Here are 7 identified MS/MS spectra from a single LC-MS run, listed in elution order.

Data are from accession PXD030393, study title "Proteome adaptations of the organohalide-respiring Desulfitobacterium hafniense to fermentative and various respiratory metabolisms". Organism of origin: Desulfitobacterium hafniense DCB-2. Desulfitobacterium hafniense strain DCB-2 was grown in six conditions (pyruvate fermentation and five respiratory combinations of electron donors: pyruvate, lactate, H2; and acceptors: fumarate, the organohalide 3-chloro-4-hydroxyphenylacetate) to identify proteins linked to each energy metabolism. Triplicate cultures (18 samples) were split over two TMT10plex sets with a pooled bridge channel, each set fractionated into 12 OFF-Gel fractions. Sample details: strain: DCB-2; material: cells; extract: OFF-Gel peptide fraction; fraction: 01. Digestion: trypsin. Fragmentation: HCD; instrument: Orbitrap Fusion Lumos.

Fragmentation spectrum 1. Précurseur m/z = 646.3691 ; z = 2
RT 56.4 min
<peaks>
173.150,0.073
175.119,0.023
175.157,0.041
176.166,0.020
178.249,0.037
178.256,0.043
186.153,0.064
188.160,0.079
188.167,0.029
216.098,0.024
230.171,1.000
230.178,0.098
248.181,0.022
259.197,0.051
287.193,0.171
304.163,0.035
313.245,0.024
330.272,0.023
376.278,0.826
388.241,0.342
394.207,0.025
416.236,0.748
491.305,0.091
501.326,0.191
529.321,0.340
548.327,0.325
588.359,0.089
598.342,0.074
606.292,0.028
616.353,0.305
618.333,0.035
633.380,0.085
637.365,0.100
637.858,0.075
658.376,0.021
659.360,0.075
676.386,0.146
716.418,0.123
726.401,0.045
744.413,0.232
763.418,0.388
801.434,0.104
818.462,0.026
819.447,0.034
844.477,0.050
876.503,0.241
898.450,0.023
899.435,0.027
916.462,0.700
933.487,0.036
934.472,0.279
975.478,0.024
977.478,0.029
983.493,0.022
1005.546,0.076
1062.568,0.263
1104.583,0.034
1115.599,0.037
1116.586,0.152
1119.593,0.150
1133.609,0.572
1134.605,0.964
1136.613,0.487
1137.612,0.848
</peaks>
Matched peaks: 216.098 (SQ internal), 230.171 (whole tag), 259.197 (a1), 287.193 (b1), 376.278 (y1), 388.241 (a2), 416.236 (b2), 491.305 (y2), 501.326 (a3), 529.321 (b3), 548.327 (y3), 588.359 (a4), 598.342 (b4-H2O), 616.353 (b4), 637.365 (precursor-H2O++), 637.858 (precursor-NH3++), 658.376 (y4-H2O), 659.360 (y4-NH3), 676.386 (y4), 716.418 (a5), 726.401 (b5-H2O), 744.413 (b5), 763.418 (y5), 801.434 (b6), 876.503 (y6), 898.450 (b7-H2O), 899.435 (b7-NH3), 916.462 (b7), 1005.546 (y7)
Hits:
1. (tmt)-GELSQGDK(tmt): 99%
Explained intensity: 59% | Bonds covered: 7 of 7 | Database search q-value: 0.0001 | Order not shown by the fragments: none

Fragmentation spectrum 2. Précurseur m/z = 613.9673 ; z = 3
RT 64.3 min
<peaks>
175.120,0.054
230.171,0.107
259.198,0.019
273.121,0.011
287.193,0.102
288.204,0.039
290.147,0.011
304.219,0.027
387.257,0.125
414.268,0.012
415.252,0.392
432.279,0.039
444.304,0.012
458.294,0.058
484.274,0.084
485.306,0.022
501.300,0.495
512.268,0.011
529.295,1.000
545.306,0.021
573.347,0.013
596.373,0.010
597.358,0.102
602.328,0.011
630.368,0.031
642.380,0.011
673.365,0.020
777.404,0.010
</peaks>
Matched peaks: 175.120 (y1), 230.171 (whole tag), 288.204 (y2), 444.304 (b2), 573.347 (b3), 602.328 (y5), 630.368 (b4), 673.365 (y6), 777.404 (b5)
Hits:
1. (tmt)-TIEGM(ox)M(ox)NEAAQDLR: 90%
Explained intensity: 10% | Bonds covered: 8 of 13 | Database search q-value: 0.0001 | Order not shown by the fragments: T1-I2, M6-E8, A10-D12

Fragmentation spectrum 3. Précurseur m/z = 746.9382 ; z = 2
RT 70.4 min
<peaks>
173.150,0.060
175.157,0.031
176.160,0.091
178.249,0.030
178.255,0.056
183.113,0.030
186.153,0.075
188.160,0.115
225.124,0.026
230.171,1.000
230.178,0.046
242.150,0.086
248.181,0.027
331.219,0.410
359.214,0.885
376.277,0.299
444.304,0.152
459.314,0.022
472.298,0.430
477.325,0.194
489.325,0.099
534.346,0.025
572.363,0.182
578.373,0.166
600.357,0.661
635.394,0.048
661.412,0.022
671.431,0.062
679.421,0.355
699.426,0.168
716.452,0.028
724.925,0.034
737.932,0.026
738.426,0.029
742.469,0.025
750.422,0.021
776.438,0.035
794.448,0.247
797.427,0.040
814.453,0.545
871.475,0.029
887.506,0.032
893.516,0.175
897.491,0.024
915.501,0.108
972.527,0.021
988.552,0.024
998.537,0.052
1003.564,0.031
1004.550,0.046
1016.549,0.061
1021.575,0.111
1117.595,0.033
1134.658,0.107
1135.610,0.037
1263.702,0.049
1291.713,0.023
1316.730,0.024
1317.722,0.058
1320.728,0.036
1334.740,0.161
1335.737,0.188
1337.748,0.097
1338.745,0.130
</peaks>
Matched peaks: 230.171 (whole tag), 242.150 (LQ internal), 331.219 (a1), 359.214 (b1), 376.277 (y1), 444.304 (a2), 459.314 (y2-H2O), 472.298 (b2), 477.325 (y2), 572.363 (a3), 578.373 (y3), 600.357 (b3), 661.412 (y4-H2O), 671.431 (a4), 679.421 (y4), 699.426 (b4), 737.932 (precursor-H2O++), 738.426 (precursor-NH3++), 776.438 (y5-H2O), 794.448 (y5), 797.427 (b5-NH3), 814.453 (b5), 887.506 (a6), 893.516 (y6), 897.491 (b6-H2O), 915.501 (b6), 988.552 (a7), 998.537 (b7-H2O), 1003.564 (y7-H2O), 1004.550 (y7-NH3), 1016.549 (b7), 1021.575 (y7), 1117.595 (b8), 1134.658 (y8)
Hits:
1. (tmt)-ELQVDTTTK(tmt): 99%
Explained intensity: 80% | Bonds covered: 8 of 8 | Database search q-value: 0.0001 | Order not shown by the fragments: none

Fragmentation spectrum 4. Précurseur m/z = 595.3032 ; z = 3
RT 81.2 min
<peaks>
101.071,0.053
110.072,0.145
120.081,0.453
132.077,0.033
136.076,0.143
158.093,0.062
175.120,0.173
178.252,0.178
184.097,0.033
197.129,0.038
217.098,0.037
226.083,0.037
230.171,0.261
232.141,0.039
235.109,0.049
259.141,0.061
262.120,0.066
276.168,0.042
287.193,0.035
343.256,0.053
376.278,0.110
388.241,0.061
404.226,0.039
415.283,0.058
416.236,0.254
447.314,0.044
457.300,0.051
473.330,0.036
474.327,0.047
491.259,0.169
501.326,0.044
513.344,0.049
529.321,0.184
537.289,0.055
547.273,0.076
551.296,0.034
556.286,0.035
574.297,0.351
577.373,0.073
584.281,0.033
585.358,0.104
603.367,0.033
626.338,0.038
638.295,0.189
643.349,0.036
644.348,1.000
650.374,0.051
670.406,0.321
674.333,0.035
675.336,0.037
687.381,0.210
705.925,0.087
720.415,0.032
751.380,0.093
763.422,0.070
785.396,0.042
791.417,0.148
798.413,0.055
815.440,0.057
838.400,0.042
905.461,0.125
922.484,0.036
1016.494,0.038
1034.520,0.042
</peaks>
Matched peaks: 101.071 (Q immonium), 120.081 (F immonium), 158.093 (y1-NH3), 175.120 (y1), 230.171 (whole tag), 259.141 (y2-NH3), 262.120 (FN internal), 276.168 (y2), 287.193 (b1), 388.241 (a2), 404.226 (y3), 416.236 (b2), 491.259 (y4), 501.326 (a3), 529.321 (b3), 574.297 (y5-CH4SO), 626.338 (b4-H2O), 638.295 (y5), 644.348 (b4), 687.381 (y6-CH4SO), 751.380 (y6), 763.422 (a5), 791.417 (b5), 815.440 (y7-CH4SO), 905.461 (b6), 1016.494 (b7-NH3)
Hits:
1. (tmt)-GELDFNQIM(ox)SQTR: 99%
Explained intensity: 64% | Bonds covered: 12 of 12 | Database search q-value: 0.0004 | Order not shown by the fragments: none

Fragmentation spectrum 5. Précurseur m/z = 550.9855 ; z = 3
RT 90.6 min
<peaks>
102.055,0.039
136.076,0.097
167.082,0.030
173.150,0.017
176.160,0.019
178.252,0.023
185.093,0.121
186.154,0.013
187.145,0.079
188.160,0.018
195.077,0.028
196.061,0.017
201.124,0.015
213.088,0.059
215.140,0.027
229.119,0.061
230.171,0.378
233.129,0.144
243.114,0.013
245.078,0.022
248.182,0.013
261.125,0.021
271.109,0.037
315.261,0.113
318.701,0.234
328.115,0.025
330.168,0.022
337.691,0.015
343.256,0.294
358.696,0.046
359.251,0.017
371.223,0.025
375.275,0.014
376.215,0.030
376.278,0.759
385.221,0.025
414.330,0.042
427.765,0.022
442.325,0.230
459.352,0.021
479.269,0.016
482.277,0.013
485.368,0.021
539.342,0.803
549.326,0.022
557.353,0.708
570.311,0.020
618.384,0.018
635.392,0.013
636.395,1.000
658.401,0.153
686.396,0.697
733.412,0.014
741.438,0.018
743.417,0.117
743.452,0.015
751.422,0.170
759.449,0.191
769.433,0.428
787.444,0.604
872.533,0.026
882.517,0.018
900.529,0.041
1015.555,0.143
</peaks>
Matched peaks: 102.055 (E immonium), 136.076 (Y immonium), 185.093 (DP-CO internal), 187.145 (TI-CO internal), 201.124 (ID-CO internal), 213.088 (DP internal), 215.140 (TI internal), 229.119 (ID internal), 230.171 (whole tag), 233.129 (PY-CO internal), 245.078 (DE internal), 261.125 (PY internal), 315.261 (a1), 318.701 (y3++), 330.168 (TID internal), 343.256 (b1), 359.251 (y1-NH3), 376.215 (y4++), 376.278 (y1), 414.330 (a2), 442.325 (b2), 539.342 (y2), 557.353 (b3), 618.384 (y3-H2O), 636.395 (y3), 658.401 (a4), 686.396 (b4), 733.412 (y4-H2O), 751.422 (y4), 759.449 (a5), 769.433 (b5-H2O), 787.444 (b5), 872.533 (a6), 882.517 (b6-H2O), 900.529 (b6), 1015.555 (b7)
Hits:
1. (tmt)-LVDETIDPYK(tmt): 99%
Explained intensity: 92% | Bonds covered: 9 of 9 | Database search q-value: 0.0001 | Order not shown by the fragments: none

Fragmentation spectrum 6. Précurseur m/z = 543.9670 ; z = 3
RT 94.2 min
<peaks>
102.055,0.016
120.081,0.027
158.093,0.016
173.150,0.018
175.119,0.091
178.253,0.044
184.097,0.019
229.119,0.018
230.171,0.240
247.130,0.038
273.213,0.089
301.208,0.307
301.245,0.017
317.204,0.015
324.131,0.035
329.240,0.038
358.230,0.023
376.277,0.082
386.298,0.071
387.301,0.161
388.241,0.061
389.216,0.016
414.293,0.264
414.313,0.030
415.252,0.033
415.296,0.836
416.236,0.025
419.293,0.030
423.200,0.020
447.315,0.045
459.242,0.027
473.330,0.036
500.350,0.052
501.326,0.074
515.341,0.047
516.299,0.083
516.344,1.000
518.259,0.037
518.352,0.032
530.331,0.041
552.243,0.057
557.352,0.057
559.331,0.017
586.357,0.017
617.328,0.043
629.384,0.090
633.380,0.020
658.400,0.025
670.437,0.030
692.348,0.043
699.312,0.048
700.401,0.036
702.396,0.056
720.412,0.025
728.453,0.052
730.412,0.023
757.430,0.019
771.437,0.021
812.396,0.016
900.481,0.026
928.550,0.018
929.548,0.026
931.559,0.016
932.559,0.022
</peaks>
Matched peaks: 102.055 (E immonium), 158.093 (y1-NH3), 175.119 (y1), 230.171 (whole tag), 301.245 (a1), 329.240 (b1), 389.216 (y3), 518.259 (y4), 586.357 (b3), 617.328 (y5), 700.401 (b4), 730.412 (y6), 771.437 (b5), 900.481 (b6)
Hits:
1. (tmt)-VWANAELVEVDR: 90%
Explained intensity: 13% | Bonds covered: 9 of 11 | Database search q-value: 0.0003 | Order not shown by the fragments: W2-A3, V10-D11

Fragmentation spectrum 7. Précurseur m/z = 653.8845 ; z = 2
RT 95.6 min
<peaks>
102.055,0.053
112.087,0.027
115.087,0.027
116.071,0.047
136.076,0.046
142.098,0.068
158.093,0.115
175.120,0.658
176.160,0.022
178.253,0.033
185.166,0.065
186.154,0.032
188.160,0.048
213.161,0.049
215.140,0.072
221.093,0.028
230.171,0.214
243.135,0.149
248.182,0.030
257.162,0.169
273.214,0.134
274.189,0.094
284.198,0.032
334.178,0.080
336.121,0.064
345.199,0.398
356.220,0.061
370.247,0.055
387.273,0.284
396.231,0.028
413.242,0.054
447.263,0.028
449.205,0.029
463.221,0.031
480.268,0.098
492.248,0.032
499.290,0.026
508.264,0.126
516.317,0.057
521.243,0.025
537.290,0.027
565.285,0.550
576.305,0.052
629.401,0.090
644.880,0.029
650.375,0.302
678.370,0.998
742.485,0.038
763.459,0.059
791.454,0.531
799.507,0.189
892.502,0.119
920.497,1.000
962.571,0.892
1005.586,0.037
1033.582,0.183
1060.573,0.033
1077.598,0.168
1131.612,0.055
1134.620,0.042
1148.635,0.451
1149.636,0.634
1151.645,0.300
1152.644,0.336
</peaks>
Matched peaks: 102.055 (E immonium), 112.087 (R-NH3 immonium), 136.076 (Y immonium), 158.093 (y1-NH3), 175.120 (y1), 185.166 (IV-CO internal), 213.161 (IV internal), 215.140 (IE-CO internal), 221.093 (YG internal), 230.171 (whole tag), 243.135 (IE internal), 257.162 (y2-NH3), 274.189 (y2), 284.198 (GII internal), 334.178 (YGI internal), 345.199 (b1), 356.220 (IIE internal), 370.247 (y3-NH3), 387.273 (y3), 413.242 (GIIE internal), 447.263 (YGII internal), 480.268 (a2), 499.290 (y4-NH3), 508.264 (b2), 516.317 (y4), 537.290 (a3), 565.285 (b3), 629.401 (y5), 644.880 (precursor-H2O++), 650.375 (a4), 678.370 (b4), 742.485 (y6), 763.459 (a5), 791.454 (b5), 799.507 (y7), 892.502 (a6), 920.497 (b6), 962.571 (y8), 1005.586 (a7), 1033.582 (b7)
Hits:
1. (tmt)-DYGIIEIVR: 99%
Explained intensity: 75% | Bonds covered: 8 of 8 | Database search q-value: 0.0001 | Order not shown by the fragments: none